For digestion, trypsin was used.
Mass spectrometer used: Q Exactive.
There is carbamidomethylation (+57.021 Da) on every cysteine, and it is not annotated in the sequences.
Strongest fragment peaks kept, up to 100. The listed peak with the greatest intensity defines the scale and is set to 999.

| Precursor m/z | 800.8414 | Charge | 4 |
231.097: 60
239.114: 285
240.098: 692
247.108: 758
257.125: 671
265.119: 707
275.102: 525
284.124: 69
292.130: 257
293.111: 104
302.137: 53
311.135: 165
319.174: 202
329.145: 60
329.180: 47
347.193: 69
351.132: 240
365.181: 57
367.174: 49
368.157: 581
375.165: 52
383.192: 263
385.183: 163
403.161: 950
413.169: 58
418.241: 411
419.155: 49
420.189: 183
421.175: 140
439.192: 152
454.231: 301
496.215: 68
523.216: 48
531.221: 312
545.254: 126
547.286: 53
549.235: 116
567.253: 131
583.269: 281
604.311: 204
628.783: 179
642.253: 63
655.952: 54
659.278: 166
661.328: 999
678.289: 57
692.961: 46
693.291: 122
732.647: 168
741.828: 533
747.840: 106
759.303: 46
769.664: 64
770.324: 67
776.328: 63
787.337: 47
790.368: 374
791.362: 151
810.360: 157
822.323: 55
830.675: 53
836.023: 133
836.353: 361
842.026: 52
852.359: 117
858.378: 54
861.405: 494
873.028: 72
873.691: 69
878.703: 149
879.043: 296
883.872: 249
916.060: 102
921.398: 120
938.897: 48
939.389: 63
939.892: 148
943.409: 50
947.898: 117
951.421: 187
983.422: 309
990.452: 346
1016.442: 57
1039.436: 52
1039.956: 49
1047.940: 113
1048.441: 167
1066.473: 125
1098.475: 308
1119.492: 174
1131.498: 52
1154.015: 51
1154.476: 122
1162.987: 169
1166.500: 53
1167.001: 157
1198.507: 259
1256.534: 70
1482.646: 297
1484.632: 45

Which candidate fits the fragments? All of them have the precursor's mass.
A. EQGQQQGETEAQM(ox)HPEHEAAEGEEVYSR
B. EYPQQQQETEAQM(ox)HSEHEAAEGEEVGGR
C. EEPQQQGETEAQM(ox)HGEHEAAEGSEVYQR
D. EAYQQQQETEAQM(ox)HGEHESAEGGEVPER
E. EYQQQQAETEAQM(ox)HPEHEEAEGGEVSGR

E
b and y ions with a match: 0 for A, 2 for B, 1 for C, 11 for D and 28 for E.

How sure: almost certain, 99%
Explained peaks:
  231.097 internal ET
  257.125 internal QQ
  265.119 a2
  275.102 b2-H2O
  284.124 internal AET-H2O
  292.130 internal YQ
  293.111 b2
  302.137 internal AET
  311.135 internal QAE-H2O
  319.174 y3
  329.145 internal QAE
  385.183 internal QQQ
  403.161 b3-H2O
  418.241 y4
  420.189 internal YQQ
  421.175 b3
  531.221 b4-H2O
  547.286 y5
  549.235 b4
  604.311 y6
  628.783 y12²⁺
  655.952 y18³⁺
  659.278 b5-H2O
  661.328 y7
  693.291 y13²⁺
  732.647 y20³⁺
  741.828 y14²⁺
  787.337 b6-H2O
  790.368 y8
  810.360 y15²⁺
  842.026 y23³⁺
  858.378 b7-H2O
  861.405 y9
  883.872 y16²⁺
  938.897 y17-H2O²⁺
  939.389 y17-NH3²⁺
  947.898 y17²⁺
  951.421 y18-CH4SO²⁺
  983.422 y18²⁺
  990.452 y10
  1039.436 y19-NH3²⁺
  1047.940 y19²⁺
  1048.441 y19²⁺ iso1
  1066.473 y20-CH4SO²⁺
  1098.475 y20²⁺
  1119.492 y11
  1154.476 y21-NH3²⁺
  1162.987 y21²⁺
  1198.507 y22²⁺
  1256.534 y12
  1482.646 y14